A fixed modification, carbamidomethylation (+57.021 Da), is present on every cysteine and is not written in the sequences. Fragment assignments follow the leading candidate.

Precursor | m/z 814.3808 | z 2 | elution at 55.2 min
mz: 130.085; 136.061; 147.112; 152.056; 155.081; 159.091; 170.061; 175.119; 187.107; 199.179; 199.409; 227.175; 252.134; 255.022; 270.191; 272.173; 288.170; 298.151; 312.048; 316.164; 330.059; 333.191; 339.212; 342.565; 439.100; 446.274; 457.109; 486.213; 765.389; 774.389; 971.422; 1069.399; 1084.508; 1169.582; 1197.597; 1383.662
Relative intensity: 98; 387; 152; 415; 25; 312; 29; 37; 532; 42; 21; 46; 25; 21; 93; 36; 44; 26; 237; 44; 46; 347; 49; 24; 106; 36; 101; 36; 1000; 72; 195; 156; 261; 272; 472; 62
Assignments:
| m/z | ion |
|---|---|
| 147.112 | y1 +K |
| 333.191 | y2 +W |
| 446.274 | y3 +L |
| 270.191 | b2 +RL |
| 1069.399 | b8 |
| 130.085 | y1-NH3 |
| 316.164 | y2-NH3 |
| 339.212 | b3-H3PO4 |
| 971.422 | b8-H3PO4 |
| 486.213 | b8-H3PO4(2+) |
| 1084.508 | b9-H3PO4 |
| 1197.597 | b10-H3PO4 |
| 1383.662 | b11-H3PO4 |
| 765.389 | p-H3PO4(2+) |
| 199.179 | LL-CO internal |
| 227.175 | LL internal |
| 159.091 | imm W |
Putative peptide: RLS(+79.97)MENEELLWK
Est. probability: 99%
Also possible: none found
Mods: phosphorylation on S3
Organism: Homo sapiens
Neutral mass: 1626.747 Da
Order taken from the database: R1-L2, S3-E8

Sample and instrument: Origin (species): Homo sapiens. Enzymatic digestion was performed using trypsin. Instrument: Q Exactive Plus.